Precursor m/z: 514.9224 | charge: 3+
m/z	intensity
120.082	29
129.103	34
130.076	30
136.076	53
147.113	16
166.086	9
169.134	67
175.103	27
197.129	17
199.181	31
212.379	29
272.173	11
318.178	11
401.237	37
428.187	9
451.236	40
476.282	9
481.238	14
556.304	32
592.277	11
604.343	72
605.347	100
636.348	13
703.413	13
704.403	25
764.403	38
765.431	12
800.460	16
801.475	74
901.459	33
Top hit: MANDPIHQFQVSR - 0.90
Chemical formula: C66H103N21O20S | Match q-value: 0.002 | Protein match: ATP synthase subunit a (atpB, Q57EY0) | Taxon: Brucella abortus | Observed mass: 1541.745 Da | Stretches of unproven order: M1-D4, P5-I6, F9-R13
Marked peaks:
120.082	29	immonium F
129.103	34	unknown
130.076	30	unknown
136.076	53	unknown
147.113	16	unknown
166.086	9	unknown
169.134	67	unknown
175.103	27	unknown
197.129	17	unknown
199.181	31	unknown
212.379	29	unknown
272.173	11	unknown
318.178	11	unknown
401.237	37	unknown
428.187	9	unknown
451.236	40	y7^2
476.282	9	unknown
481.238	14	unknown
556.304	32	y9^2
592.277	11	unknown
604.343	72	unknown
605.347	100	unknown
636.348	13	y5
703.413	13	unknown
704.403	25	unknown
764.403	38	y6
765.431	12	unknown
800.460	16	unknown
801.475	74	unknown
901.459	33	y7

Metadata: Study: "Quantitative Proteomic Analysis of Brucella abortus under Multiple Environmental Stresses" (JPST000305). Species: Brucella abortus. Conditions of this sample: strain: 104-M; material: cells. Proteolysis was carried out with trypsin. For these measurements the instrument was Q Exactive.